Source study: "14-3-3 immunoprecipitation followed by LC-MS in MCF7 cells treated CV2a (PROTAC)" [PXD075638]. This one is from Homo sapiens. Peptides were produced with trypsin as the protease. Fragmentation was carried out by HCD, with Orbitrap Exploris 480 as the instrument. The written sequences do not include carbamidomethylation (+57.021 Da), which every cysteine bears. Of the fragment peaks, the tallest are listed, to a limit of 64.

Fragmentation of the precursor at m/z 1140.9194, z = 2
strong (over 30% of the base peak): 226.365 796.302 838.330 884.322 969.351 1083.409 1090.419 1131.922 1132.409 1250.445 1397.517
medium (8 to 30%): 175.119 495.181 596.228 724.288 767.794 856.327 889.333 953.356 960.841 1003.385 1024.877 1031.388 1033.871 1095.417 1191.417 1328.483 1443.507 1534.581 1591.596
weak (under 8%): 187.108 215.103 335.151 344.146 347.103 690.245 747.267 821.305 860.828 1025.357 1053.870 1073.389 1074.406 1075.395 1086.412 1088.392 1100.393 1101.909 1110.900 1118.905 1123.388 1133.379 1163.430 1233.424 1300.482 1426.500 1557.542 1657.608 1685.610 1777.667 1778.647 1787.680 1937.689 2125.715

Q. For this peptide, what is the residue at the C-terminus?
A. Arginine, written R.

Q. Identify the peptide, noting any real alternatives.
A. DVECGEGHFCHDNQTCCR [99%]

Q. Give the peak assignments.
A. 175.119 [y1] | 335.151 [y2] | 495.181 [y3] | 596.228 [y4] | 724.288 [y5] | 838.330 [y6] | 953.356 [y7] | 1090.419 [y8] | 1250.445 [y9] | 1397.517 [y10] | 1534.581 [y11] | 767.794 [y11^2] | 1591.596 [y12] | 796.302 [y12^2] | 860.828 [y13^2] | 1777.667 [y14] | 889.333 [y14^2] | 1937.689 [y15] | 969.351 [y15^2] | 1033.871 [y16^2] | 1083.409 [y17^2] | 215.103 [b2] | 344.146 [b3] | 690.245 [b6] | 747.267 [b7] | 884.322 [b8] | 1031.388 [b9] | 1191.417 [b10] | 1328.483 [b11] | 1443.507 [b12] | 1557.542 [b13] | 1685.610 [b14] | 1053.870 [b17^2] | 821.305 [y6-NH3] | 1073.389 [y8-NH3] | 1233.424 [y9-NH3] | 960.841 [y15-NH3^2] | 1024.877 [y16-H2O^2] | 1025.357 [y16-NH3^2] | 1074.406 [y17-H2O^2] | 187.108 [a2] | 856.327 [a8] | 1163.430 [a10] | 1300.482 [a11] | 1657.608 [a14] | 1131.922 [precursor-H2O^2] | 1132.409 [precursor-NH3^2] | 347.103 [int(ECG)]

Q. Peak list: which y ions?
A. y1, y2, y3, y4, y5, y6, y7, y8, y9, y10, y11, y12, y13, y14, y15, y16 and y17.